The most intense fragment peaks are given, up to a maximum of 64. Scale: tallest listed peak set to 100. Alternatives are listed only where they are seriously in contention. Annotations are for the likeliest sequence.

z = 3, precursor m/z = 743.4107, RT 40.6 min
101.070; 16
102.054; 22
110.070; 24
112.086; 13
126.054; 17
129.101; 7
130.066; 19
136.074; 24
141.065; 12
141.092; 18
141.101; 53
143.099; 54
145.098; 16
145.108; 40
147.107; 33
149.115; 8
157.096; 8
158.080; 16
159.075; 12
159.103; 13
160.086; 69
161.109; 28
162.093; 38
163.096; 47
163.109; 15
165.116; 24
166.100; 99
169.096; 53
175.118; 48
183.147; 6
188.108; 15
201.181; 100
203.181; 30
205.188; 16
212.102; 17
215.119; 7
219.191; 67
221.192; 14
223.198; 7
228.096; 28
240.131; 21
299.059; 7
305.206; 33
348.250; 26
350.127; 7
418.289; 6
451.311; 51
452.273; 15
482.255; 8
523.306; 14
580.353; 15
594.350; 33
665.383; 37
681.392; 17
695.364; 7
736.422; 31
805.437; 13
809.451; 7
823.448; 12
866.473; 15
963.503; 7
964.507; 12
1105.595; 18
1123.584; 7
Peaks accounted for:
Imm-E 102.054
tag ion 305.206
y1 451.311
b1 452.273
b2 523.306
y2 580.353
b3 594.350
b4 665.383
y3 681.392
b5 736.422
b6-H2O 805.437
y5 809.451
b6 823.448
y6 866.473
b8-H2O 963.503
y9 1105.595
b10 1123.584
Proposed peptide: [iTRAQ8plex]-FAAAASASAAPAAGGATEK[iTRAQ8plex] - 99%
PTMs: an iTRAQ 8-plex tag on the N-terminus and an iTRAQ 8-plex tag on K19
Error: +2.0 ppm
Cleavages seen: 12 of 18
Protein: Large ribosomal subunit protein uL10 (RpLP0, P19889)
Organism: Drosophila melanogaster

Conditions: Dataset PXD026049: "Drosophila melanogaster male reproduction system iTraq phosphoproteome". The sample material stems from Drosophila melanogaster. Protease for the digest: trypsin. Spectra from Q Exactive HF, fragmentation method HCD.